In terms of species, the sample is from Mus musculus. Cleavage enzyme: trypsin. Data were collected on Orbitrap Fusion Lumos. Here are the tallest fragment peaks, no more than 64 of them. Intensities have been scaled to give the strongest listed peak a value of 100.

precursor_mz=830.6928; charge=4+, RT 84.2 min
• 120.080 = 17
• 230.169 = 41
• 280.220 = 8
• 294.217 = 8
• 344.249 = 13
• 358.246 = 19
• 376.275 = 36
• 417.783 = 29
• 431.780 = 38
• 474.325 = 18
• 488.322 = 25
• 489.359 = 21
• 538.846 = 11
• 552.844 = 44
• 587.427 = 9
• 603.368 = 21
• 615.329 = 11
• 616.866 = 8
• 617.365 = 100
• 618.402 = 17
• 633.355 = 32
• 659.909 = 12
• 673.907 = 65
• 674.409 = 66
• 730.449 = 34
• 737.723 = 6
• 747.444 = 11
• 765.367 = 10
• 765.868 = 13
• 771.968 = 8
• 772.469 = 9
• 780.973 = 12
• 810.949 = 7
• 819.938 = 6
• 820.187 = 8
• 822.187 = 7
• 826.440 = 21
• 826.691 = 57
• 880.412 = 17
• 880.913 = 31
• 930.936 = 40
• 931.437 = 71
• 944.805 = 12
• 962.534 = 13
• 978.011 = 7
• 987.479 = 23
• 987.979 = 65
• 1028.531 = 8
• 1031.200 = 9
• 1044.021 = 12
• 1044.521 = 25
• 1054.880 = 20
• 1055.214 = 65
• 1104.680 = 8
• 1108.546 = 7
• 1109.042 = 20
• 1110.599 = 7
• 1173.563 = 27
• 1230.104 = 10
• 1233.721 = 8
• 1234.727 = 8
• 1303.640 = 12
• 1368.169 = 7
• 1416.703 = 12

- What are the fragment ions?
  {"y1+": 376.275, "y2+": 489.359, "y3+": 618.402, "y4+": 747.444, "y6+": 962.534, "y8++": 633.355, "y10++": 765.367, "y12++": 880.412, "y13++": 930.936, "y14++": 987.479, "y15++": 1044.021, "y16++": 1108.546, "b1+": 587.427, "b1++": 294.217, "b2++": 358.246, "b3++": 431.780, "b4++": 488.322, "b5+": 1104.680, "b5++": 552.844, "b6+": 1233.721, "b6++": 617.365, "b7++": 673.907, "b8++": 730.449, "b9++": 780.973, "b14+++": 737.723, "b9-H2O++": 771.968, "precursor-NH3++++": 826.440, "Imm-F": 120.080, "intact tag": 230.169, "b7++ iso1": 674.409, "y10++ iso1": 765.868, "b9-H2O++ iso1": 772.469, "precursor-NH3++++ iso1": 826.691, "y12++ iso1": 880.913, "y13++ iso1": 931.437, "y15++ iso1": 1044.521, "b6+ iso1": 1234.727}

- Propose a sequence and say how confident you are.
  1) [TMT6plex]-K[TMT6plex]QFLEELLTTQ[Deamidated]C[Methylthio]DRFSQEEIK[TMT6plex] (confidence 0.95)

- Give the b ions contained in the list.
  b1, b2, b3, b4, b5, b6, b7, b8, b9 and b14.

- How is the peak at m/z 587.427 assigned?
  Ion: b1+. m/z: 587.427. Corresponds to the first residue (K), charge 1+.